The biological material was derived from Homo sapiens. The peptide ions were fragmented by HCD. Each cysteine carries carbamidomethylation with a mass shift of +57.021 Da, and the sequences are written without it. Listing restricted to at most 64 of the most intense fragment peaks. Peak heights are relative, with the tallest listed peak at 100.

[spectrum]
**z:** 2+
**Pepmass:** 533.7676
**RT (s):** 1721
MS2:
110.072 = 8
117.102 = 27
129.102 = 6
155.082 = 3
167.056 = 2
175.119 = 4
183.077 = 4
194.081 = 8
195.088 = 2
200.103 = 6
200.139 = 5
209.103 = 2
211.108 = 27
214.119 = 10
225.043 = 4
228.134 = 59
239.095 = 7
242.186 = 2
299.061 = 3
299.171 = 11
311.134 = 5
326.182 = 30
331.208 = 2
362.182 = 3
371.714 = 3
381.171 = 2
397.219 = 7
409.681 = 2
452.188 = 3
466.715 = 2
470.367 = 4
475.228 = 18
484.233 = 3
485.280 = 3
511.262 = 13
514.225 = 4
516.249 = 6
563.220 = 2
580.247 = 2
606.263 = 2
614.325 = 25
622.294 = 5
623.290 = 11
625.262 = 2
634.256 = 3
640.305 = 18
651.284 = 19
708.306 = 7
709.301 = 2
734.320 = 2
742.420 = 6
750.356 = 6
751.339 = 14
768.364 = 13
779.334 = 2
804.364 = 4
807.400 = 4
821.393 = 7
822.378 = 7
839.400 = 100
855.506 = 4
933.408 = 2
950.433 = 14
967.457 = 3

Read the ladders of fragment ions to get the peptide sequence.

For the precursor at m/z 533.7676 in charge state 2+, the neutral mass is 1065.521 Da.

Reading from the C-terminal end, the y series starts at water plus a proton (19.018):
y? 326.182: +307.164 = an unread stretch
y? 397.219: +71.037 = A
y? 511.262: +114.043 = N
y? 640.305: +129.043 = E
y? 768.364: +128.059 = Q
y? 839.400: +71.036 = A
y? 967.457: +128.057 = Q
Whole peptide (MH+) minus the last y ion: 99.07 = V

Series: b; read from: N-terminus; start: a proton (1.007):
b2 228.134: +227.127 = a gap (could be A + R, or L/I + N, or Q + V, in either order)
b3 299.171: +71.037 = A

That gives VQAQENA{307.164}; these steps do not settle the rest.

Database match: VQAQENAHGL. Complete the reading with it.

HGL weighs 307.164, for the gap of 307.164.
Calculated mass 1065.520 Da; observed 1065.521 Da.

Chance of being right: 99%
Assigned peaks: imm. H at 110.07; internal HG at 195.09; internal QA at 200.10; a2+ at 200.14; internal AH at 209.10; b2-NH3+ at 211.11; b2+ at 228.13; b3+ at 299.17; y3+ at 326.18; y4+ at 397.22; internal ENAH at 452.19; y9-H2O++ at 475.23; y9++ at 484.23; y5+ at 511.26; y6-H2O+ at 622.29; y6+ at 640.31; y7-H2O+ at 750.36; y7-NH3+ at 751.34; y7+ at 768.36; y8-H2O+ at 821.39; y8-NH3+ at 822.38; y8+ at 839.40; y9-NH3+ at 950.43; y9+ at 967.46